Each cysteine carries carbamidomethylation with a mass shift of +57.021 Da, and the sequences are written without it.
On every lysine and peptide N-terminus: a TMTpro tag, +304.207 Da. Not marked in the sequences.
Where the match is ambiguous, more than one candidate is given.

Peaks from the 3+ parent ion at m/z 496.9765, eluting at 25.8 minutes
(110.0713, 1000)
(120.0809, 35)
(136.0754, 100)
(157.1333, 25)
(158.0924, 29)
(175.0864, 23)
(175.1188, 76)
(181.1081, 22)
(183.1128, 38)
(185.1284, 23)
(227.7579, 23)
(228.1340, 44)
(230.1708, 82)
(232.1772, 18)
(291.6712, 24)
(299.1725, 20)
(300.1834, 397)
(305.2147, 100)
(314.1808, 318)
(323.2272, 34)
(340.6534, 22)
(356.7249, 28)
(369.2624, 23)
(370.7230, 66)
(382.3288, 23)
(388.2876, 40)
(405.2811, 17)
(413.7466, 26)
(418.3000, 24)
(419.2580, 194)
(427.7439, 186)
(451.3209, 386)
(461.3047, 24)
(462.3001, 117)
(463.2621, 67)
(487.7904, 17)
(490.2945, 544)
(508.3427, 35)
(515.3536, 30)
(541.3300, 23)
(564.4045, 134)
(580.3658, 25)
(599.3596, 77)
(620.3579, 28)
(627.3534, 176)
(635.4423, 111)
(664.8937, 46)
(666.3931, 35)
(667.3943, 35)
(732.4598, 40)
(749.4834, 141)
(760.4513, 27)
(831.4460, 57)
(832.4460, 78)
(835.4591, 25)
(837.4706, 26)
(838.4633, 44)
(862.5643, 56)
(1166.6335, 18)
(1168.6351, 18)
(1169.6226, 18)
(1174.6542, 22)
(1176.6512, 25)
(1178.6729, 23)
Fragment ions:
y1: 451.3209
y2: 564.4045
y3: 635.4423
y4: 749.4834
y5: 862.5643
b1: 419.2580
b2: 490.2945
b3: 627.3534
b3^2+: 314.1808
b4^2+: 370.7230
b5^2+: 427.7439
b6^2+: 463.2621
y4-NH3: 732.4598
a2: 462.3001
a3: 599.3596
internal-AL-CO: 157.1333
internal-AL: 185.1284
internal-LN: 228.1340
internal-LNA: 299.1725
imm. H: 110.0713
tag ion: 305.2147
ID: NAHLNALK 0.99
Monoisotopic mass: 1487.9069 Da | Error: +0.5 ppm | Intensity explained: 68% | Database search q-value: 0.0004 | From protein: Condensin complex subunit 1 (NCAPD2, Q15021) | Residues: 111-118 | Taxon: Homo sapiens | Measured neutral mass: 1487.908 Da | Order not fixed by the main ion series: none

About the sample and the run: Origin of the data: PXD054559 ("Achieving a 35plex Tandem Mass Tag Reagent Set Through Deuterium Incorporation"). Species of origin: Homo sapiens. Recorded for this sample: material: cells. Enzyme: trypsin. Precursors were fragmented using HCD.